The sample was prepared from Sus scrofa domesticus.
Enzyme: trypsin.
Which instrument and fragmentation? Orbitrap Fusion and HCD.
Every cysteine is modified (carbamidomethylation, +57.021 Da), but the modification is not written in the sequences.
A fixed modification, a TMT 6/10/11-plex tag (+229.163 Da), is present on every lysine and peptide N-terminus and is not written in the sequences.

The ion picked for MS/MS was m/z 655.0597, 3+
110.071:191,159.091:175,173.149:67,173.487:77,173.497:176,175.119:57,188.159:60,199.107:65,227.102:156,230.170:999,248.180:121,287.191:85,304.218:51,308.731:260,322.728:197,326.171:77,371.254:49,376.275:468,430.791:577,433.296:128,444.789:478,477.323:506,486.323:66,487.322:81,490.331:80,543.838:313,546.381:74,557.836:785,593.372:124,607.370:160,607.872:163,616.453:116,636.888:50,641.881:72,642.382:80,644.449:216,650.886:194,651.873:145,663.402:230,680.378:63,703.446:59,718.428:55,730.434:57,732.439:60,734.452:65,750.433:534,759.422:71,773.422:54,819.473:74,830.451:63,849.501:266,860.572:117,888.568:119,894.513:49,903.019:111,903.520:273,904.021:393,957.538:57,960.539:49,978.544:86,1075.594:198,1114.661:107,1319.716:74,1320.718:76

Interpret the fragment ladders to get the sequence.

A precursor at m/z 655.0597 with charge 3+ means a neutral mass of 1962.157 Da.

y fragments, read from the C-terminus, starting with one water and one proton (19.018):
y1 376.275: +357.257 = K(+229.16)
y2 477.323: +101.048 = T
y3 663.402: +186.079 = W
y4 750.433: +87.031 = S
y5 849.501: +99.068 = V
y6 978.544: +129.043 = E
y7 1075.594: +97.050 = P
y9 1319.716: +244.122 = a gap consistent with F + P, or L/I + M
Remaining mass between the last y ion and MH+: 643.45 = a gap consistent with G + K(+229.16), after taking off the terminal +229.16

b ladder (N-terminus first), start = proton (1.007):
b1 287.191: +286.184 = G with the terminal +229.16
b2 644.449: +357.258 = K(+229.16)
b4 888.568: +244.119 = a gap consistent with F + P, or L/I + M
b6 1114.661: +226.093 = a gap consistent with E + P

What the steps support is GK{244.119}PEVSWTK; they leave the rest open.

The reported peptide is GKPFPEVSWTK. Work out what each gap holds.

The gap of 244.119 is PF, calculated 244.121.
Whole peptide: calculated 1962.155 Da, measured 1962.157.

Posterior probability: 99%
Explained peaks: 159.091 is imm. W, 199.107 is int. PE-28, 227.102 is int. PE, 230.170 is intact tag, 287.191 is b1, 322.728 is b2(2+), 326.171 is int. PEV, 371.254 is b3(2+), 376.275 is y1, 444.789 is b4(2+), 477.323 is y2, 557.836 is b6(2+), 607.370 is b7(2+), 607.872 is b7(2+) isotope, 616.453 is a2, 641.881 is b8-18(2+), 642.382 is b8-18(2+) isotope, 644.449 is b2, 650.886 is b8(2+), 663.402 is y3, 750.433 is y4, 849.501 is y5, 860.572 is a4, 888.568 is b4, 960.539 is y6-18, 978.544 is y6, 1075.594 is y7, 1114.661 is b6, 1319.716 is y9, 1320.718 is y9 isotope